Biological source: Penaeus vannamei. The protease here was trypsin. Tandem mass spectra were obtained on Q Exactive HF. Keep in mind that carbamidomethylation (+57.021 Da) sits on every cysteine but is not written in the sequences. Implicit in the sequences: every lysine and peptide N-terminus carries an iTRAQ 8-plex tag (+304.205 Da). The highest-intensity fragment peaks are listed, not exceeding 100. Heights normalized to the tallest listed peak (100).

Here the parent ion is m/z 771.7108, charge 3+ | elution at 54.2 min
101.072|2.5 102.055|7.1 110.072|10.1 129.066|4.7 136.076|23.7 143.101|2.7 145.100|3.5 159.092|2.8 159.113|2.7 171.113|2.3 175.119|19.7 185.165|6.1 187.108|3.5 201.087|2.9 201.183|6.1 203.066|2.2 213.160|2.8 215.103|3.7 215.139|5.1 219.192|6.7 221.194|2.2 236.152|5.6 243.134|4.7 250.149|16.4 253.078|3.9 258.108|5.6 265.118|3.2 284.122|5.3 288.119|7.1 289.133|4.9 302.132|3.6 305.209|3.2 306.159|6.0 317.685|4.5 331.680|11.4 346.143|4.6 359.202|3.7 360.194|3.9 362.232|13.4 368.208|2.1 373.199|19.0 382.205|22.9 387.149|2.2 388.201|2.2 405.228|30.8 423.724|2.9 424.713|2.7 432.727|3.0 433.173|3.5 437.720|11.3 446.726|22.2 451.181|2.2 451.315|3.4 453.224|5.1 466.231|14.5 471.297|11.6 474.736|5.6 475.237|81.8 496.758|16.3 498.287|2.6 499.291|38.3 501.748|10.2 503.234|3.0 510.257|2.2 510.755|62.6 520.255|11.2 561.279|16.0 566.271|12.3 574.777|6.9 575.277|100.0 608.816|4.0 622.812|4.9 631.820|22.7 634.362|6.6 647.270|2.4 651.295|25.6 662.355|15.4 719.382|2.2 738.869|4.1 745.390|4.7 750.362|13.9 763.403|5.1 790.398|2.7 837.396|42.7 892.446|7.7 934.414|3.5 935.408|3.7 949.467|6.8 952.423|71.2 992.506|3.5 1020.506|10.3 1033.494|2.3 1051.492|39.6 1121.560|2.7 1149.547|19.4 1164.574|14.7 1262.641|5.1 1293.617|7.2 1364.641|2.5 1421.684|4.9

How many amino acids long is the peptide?
Its length is 18 residues.

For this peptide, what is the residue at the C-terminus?
Arginine, i.e. R.

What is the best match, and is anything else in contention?
GHYTEGAELVDSVMDVMR
Est. probability: 0.99
Other possibilities: nothing close

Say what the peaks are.
175.119 [y1], 306.159 [y2], 405.228 [y3], 520.255 [y4], 651.295 [y5], 750.362 [y6], 837.396 [y7], 952.423 [y8], 1051.492 [y9], 1164.574 [y10], 1293.617 [y11], 1364.641 [y12], 1421.684 [y13], 362.232 [b1], 499.291 [b2], 250.149 [b2++], 662.355 [b3], 331.680 [b3++], 763.403 [b4], 382.205 [b4++], 892.446 [b5], 446.726 [b5++], 949.467 [b6], 475.237 [b6++], 1020.506 [b7], 510.755 [b7++], 1149.547 [b8], 575.277 [b8++], 1262.641 [b9], 631.820 [b9++], 738.869 [b11++], 289.133 [y2-NH3], 388.201 [y3-NH3], 934.414 [y8-H2O], 745.390 [b4-H2O], 373.199 [b4-H2O++], 437.720 [b5-H2O++], 466.231 [b6-H2O++], 501.748 [b7-H2O++], 566.271 [b8-H2O++], 622.812 [b9-H2O++], 471.297 [a2], 634.362 [a3], 992.506 [a7], 101.072 [GA-CO internal], 129.066 [GA internal], 159.113 [SV-CO internal], 185.165 [LV-CO internal], 187.108 [SV internal], 201.087 [AE internal], 203.066 [DS internal], 213.160 [LV internal], 215.103 [VD internal], 215.139 [EL-CO internal], 243.134 [EL internal], 258.108 [EGA internal], 265.118 [YT internal], 284.122 [VDS-H2O internal], 288.119 [TEG internal], 302.132 [VDS internal], 346.143 [VMD internal], 387.149 [EGAE internal], 433.173 [DSVM internal], 451.181 [YTEG internal], 102.055 [Imm-E], 110.072 [Imm-H], 136.076 [Imm-Y]

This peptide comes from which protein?
Tubulin beta chain (tub, A0A3S5HJG4), residues 104 to 121.

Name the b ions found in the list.
b1, b2, b3, b4, b5, b6, b7, b8, b9 and b11.